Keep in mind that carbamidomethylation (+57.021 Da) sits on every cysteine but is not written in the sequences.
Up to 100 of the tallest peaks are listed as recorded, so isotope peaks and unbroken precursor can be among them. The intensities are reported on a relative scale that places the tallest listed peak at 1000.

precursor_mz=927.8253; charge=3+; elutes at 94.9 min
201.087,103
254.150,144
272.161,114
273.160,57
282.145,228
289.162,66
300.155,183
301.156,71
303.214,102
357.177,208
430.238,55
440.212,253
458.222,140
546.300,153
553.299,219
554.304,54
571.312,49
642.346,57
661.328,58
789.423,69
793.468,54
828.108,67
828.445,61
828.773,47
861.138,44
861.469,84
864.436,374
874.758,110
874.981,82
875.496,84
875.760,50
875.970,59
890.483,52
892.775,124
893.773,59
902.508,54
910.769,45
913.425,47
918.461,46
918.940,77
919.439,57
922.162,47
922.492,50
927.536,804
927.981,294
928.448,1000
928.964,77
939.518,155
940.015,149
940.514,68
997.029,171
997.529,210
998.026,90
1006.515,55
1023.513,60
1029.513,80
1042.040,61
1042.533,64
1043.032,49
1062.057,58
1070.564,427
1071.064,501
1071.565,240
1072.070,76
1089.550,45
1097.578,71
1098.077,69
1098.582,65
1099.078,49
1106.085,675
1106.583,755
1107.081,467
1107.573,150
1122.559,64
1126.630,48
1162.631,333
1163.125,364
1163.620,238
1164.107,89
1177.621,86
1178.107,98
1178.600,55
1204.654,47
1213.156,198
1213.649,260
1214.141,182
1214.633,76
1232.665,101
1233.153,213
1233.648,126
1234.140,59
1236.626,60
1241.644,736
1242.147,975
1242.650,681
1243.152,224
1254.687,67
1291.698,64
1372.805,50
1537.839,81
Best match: [+42.0106]-ASVGTLAFDEYGRPFLIIKDQDRK
Certainty: very high, 99%
Modifications: acetylation on the N-terminus
Mass error: +1.6 ppm
Intensity explained: 71%
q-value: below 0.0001
Species: Mus musculus
Measured neutral mass: 2780.454 Da
Fragment matches:
303.214 → y2 +RK
546.300 → y4 +QD
661.328 → y5 +D
902.508 → y7 +IK
1372.805 → y11
793.468 → y13^2 +GR
874.981 → y14^2 +Y
939.518 → y15^2 +E
1070.564 → y17^2 +FD
1106.085 → y18^2 +A
1162.631 → y19^2 +L
1213.156 → y20^2 +T
1241.644 → y21^2 +G
828.108 → y21^3
861.138 → y22^3 +V
201.087 → b2 +[+42.0106]-AS
300.155 → b3 +V
357.177 → b4 +G
458.222 → b5 +T
571.312 → b6 +L
642.346 → b7 +A
789.423 → b8 +F
997.029 → b18^2
1062.057 → y17-NH3^2
1097.578 → y18-NH3^2
1204.654 → y20-NH3^2
1232.665 → y21-H2O^2
1233.153 → y21-NH3^2
282.145 → b3-H2O
440.212 → b5-H2O
553.299 → b6-H2O
272.161 → a3
922.162 → parent-NH3^3
301.156 → b3 isotope
554.304 → b6-H2O isotope
828.445 → y21^3 isotope
828.773 → y21^3 2nd isotope
861.469 → y22^3 isotope
922.492 → parent-NH3^3 isotope
940.015 → y15^2 isotope
940.514 → y15^2 2nd isotope
997.529 → b18^2 isotope
998.026 → b18^2 2nd isotope
1071.064 → y17^2 isotope
1071.565 → y17^2 2nd isotope
1072.070 → y17^2 3rd isotope
1098.077 → y18-NH3^2 isotope
1098.582 → y18-NH3^2 2nd isotope
1099.078 → y18-NH3^2 3rd isotope
1106.583 → y18^2 isotope
1107.081 → y18^2 2nd isotope
1107.573 → y18^2 3rd isotope
1163.125 → y19^2 isotope
1163.620 → y19^2 2nd isotope
1213.649 → y20^2 isotope
1214.141 → y20^2 2nd isotope
1214.633 → y20^2 3rd isotope
1233.648 → y21-NH3^2 isotope
1234.140 → y21-NH3^2 2nd isotope
1242.147 → y21^2 isotope
1242.650 → y21^2 2nd isotope
1243.152 → y21^2 3rd isotope

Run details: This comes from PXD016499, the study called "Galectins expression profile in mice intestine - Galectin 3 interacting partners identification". The sample was obtained from Mus musculus. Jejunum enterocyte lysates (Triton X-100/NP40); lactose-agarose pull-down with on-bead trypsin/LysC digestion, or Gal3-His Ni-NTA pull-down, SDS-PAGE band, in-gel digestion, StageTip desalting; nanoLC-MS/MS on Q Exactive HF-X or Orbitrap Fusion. Sample conditions: strain: C57BL/6; material: jejunum enterocytes. Cleaved with trypsin. Fragmentation by HCD.